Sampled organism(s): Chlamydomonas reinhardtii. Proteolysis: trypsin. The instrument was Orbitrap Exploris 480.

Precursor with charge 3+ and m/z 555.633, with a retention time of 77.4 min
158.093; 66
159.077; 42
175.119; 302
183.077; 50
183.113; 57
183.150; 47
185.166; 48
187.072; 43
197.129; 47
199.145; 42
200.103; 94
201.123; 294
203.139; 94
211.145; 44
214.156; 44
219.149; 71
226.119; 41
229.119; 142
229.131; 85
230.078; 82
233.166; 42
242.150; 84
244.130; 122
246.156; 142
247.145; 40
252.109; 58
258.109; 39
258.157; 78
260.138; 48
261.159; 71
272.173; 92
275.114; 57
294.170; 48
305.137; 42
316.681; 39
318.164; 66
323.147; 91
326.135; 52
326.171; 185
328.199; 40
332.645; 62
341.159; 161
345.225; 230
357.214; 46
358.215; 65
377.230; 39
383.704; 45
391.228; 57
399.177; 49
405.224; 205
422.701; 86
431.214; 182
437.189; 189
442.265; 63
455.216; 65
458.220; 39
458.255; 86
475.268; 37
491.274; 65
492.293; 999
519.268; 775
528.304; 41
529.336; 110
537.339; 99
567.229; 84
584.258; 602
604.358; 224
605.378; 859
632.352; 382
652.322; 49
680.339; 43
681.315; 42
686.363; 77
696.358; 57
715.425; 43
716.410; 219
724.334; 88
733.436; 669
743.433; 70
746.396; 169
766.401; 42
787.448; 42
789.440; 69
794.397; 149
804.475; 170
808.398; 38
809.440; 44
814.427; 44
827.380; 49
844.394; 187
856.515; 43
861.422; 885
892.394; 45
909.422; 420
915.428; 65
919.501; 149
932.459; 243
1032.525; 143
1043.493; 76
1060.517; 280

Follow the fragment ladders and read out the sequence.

At charge 3+, a precursor m/z of 555.633 gives a neutral mass of 1663.877 Da.

y-ion series, C-terminus onward, starting at 19.018 (water plus a proton):
y1 175.119: +156.101 = R
y2 246.156: +71.037 = A
y3 345.225: +99.069 = V
y4 492.293: +147.068 = F
y5 605.378: +113.085 = L/I
y6 733.436: +128.058 = Q
y7 804.475: +71.039 = A
y8 919.501: +115.026 = D
MH+ exceeds the last y ion by 745.38, corresponding to a gap that this step does not resolve

The b-ion series, read from the N-terminus, with a start of 1.007 (one proton):
b2 258.157: +257.150 = a gap (could be E + K, or R + T, in either order)
b3 405.224: +147.067 = F
b4 519.268: +114.044 = N
b5 632.352: +113.084 = L/I
b6 746.396: +114.044 = N
b7 861.422: +115.026 = D
b8 932.459: +71.037 = A
b9 1060.517: +128.058 = Q

From these steps alone: (257.150 Da)FNLNDAQLFVAR. I and L are not distinguished.

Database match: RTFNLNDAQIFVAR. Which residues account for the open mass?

RT accounts for the 257.150 gap (calc. 257.149).
The peptide's calculated mass is 1663.879 Da.

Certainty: 99%
Matched peaks:
- 158.09: y1-NH3+
- 159.08: internal DA-CO
- 175.12: y1+
- 187.07: internal DA
- 200.10: internal AQ
- 214.16: internal QI-CO
- 219.15: internal FV-CO
- 229.13: y2-NH3+
- 230.08: internal ND
- 233.17: internal IF-CO
- 242.15: internal QI
- 246.16: y2+
- 247.15: internal FV
- 258.16: b2+
- 260.14: b4++
- 261.16: internal IF
- 316.68: b5++
- 328.20: y3-NH3+
- 345.23: y3+
- 377.23: a3+
- 405.22: b3+
- 422.70: b7-NH3++
- 431.21: b7++
- 458.22: b8-NH3++
- 475.27: y4-NH3+
- 491.27: a4+
- 492.29: y4+
- 519.27: b4+
- 604.36: a5+
- 605.38: y5+
- 632.35: b5+
- 652.32: b11-NH3++
- 716.41: y6-NH3+
- 733.44: y6+
- 746.40: b6+
- 787.45: y7-NH3+
- 804.48: y7+
- 844.39: b7-NH3+
- 861.42: b7+
- 915.43: b8-NH3+
- 919.50: y8+
- 932.46: b8+
- 1032.53: a9+
- 1043.49: b9-NH3+
- 1060.52: b9+